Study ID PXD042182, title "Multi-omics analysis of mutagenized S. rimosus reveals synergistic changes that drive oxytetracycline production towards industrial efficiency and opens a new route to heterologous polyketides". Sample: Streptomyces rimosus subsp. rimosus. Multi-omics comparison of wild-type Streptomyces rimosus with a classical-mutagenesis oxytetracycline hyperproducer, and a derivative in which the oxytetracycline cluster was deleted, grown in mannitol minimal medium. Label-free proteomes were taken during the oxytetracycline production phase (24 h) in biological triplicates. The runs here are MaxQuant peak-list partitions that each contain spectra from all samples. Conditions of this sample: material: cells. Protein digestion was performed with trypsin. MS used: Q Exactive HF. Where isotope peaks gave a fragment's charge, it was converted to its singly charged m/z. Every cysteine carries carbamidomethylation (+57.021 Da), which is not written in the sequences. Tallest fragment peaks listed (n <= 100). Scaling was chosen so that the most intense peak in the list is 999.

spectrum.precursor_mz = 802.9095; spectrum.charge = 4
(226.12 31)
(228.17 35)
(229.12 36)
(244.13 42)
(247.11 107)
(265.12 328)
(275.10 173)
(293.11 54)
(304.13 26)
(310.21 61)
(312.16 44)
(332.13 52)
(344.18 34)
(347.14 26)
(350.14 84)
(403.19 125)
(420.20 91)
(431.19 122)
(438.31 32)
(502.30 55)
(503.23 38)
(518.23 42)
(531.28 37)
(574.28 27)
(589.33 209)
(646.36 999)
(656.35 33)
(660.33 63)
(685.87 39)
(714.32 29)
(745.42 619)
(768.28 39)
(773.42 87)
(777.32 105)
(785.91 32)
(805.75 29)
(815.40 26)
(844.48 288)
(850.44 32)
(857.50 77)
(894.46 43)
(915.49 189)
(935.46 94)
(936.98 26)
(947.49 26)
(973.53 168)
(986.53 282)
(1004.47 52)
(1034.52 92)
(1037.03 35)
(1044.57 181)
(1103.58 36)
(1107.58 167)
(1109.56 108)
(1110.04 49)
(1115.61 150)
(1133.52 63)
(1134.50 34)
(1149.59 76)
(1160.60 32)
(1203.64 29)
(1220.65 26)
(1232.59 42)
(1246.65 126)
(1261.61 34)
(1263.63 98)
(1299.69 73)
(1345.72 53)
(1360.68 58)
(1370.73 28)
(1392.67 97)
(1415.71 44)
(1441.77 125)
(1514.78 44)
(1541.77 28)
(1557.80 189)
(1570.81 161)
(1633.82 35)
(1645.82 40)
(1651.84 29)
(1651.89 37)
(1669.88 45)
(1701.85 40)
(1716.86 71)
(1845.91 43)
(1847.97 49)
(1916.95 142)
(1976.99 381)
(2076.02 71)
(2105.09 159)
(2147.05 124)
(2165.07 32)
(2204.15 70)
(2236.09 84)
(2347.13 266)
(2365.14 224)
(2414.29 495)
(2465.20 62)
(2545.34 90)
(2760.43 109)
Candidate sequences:
1. EYGVSQMPIVKPGAGHPDVMAAEVVGSVVER [confident, 99%]
Modifications: none
Elemental formula: C140H226N38O44S2
Precursor mass error: +1.0 ppm
Backbone bonds with an ion: 20 of 30
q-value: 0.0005
Protein: Cystathionine beta-synthase (cbs, A0ABY3Z5W8)
Location: 421-451
Observed mass: 3207.609 Da
Order not shown by the fragments: E1-Y2, S5-Q6, P8-I9, P12-G15, P17-D18, V28-R31
Interpreted peaks: 502.30 y4+; 589.33 y5+ +S; 646.36 y6+ +G; 745.42 y7+ +V; 973.53 y9+ +EV; 1044.57 y10+ +A; 1115.61 y11+ +A; 1246.65 y12+ +M; 1345.72 y13+ +V; 1557.80 y15+ +PD; 1976.99 y20+; 2105.09 y21+ +K; 2204.15 y22+ +V; 2414.29 y24+ +PI; 2545.34 y25+ +M; 2760.43 y27+ +SQ; 293.11 b2+ +EY; 350.14 b3+ +G; 1514.78 b15+; 1651.84 b16+ +H; 2165.07 b21+; 2236.09 b22+ +A; 2365.14 b23+ +E; 275.10 b2-H2O+; 332.13 b3-H2O+; 431.19 b4-H2O+; 518.23 b5-H2O+; 777.32 b7-H2O+; 656.35 b12-H2O++; 1633.82 b16-H2O+; 1845.91 b18-H2O+; 2076.02 b20-H2O+; 2147.05 b21-H2O+; 1109.56 b22-H2O++; 1110.04 b22-NH3++; 2347.13 b23-H2O+; 265.12 a2+; 226.12 PGA internal; 228.17 VK internal; 229.12 EV internal; 244.13 GVS internal; 310.21 PIV internal; 312.16 PDV internal; 347.14 SQM internal; 420.20 PGAGH internal; 438.31 PIVK internal